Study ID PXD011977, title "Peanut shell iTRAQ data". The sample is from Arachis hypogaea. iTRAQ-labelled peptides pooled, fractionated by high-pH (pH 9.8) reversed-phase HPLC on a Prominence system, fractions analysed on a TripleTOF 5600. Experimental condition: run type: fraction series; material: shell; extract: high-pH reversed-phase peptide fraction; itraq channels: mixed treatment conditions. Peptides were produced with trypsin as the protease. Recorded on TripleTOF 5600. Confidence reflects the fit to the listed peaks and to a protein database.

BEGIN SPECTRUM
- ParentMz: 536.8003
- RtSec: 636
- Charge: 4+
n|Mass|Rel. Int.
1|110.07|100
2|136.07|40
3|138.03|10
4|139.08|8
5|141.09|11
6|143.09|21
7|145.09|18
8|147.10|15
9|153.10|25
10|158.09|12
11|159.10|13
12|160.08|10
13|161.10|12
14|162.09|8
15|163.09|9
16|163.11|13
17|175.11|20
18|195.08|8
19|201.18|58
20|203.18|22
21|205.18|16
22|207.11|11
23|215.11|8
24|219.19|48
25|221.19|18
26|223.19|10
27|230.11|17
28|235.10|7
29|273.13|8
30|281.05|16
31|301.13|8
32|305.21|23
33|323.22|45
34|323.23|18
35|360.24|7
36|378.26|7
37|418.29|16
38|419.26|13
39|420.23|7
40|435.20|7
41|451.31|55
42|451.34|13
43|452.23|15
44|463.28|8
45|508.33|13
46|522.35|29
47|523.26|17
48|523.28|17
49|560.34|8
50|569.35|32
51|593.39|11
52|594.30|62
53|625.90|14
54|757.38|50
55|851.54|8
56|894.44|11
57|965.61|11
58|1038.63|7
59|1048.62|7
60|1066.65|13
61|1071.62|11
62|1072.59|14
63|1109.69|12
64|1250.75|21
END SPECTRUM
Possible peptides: {"(+304.21)-NK(+304.21)NTALHYAAGYGR": "99%"}
Mods: an iTRAQ 8-plex tag on the N-terminus and an iTRAQ 8-plex tag on K2; Mass error: -1.3 ppm; Share of listed intensity explained: 22%; Backbone bonds with an ion: 10 of 13; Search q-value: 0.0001; Neutral mass: 2143.172 Da
Peak annotations:
- y4, 452.23
- y5, 523.26
- y6, 594.30
- y8, 894.44
- b1, 419.26
- b2, 851.54
- b3, 965.61
- b4, 1066.65
- b5++, 569.35
- b6, 1250.75
- b6++, 625.90
- b7+++, 463.28
- y2-NH3, 215.11
- y4-NH3, 435.20
- b4-H2O, 1048.62
- b5-H2O++, 560.34
- p++, 1072.59